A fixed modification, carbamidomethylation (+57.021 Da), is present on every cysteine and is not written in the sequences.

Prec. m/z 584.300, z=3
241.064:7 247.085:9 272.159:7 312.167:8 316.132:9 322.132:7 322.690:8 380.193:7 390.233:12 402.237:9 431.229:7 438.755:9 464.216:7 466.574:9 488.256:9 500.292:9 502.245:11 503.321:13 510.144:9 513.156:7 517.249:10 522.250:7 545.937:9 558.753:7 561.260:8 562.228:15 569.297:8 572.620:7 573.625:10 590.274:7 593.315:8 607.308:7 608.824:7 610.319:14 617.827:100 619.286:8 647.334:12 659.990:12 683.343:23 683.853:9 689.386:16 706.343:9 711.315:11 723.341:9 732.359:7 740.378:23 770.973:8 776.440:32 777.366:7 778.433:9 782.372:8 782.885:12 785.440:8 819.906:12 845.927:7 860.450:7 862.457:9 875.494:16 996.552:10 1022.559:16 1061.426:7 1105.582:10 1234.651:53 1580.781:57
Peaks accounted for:
390.233 y3
503.321 y4
689.386 y5
776.440 y6
875.494 y7
1022.559 y8
569.297 y9²⁺
1234.651 y10
617.827 y10²⁺
683.343 y11²⁺
740.378 y12²⁺
1580.781 y13
272.159 b3
517.249 b5
608.824 y10-H2O²⁺
782.372 y13-NH3²⁺
711.315 b7-H2O
Assignment: AVTNMPDFVSWIKDK
Est. probability: 0.99
Chemical formula: C80H123N19O23S
Bond coverage: 11 of 14
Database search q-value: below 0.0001
Order not shown by the fragments: A1-V2, K13-K15

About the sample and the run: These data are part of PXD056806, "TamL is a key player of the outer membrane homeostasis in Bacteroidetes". organism=Flavobacterium johnsoniae. Experimental condition: medium: CYE medium. Enzymatic digestion was performed using trypsin. Which instrument? timsTOF Pro.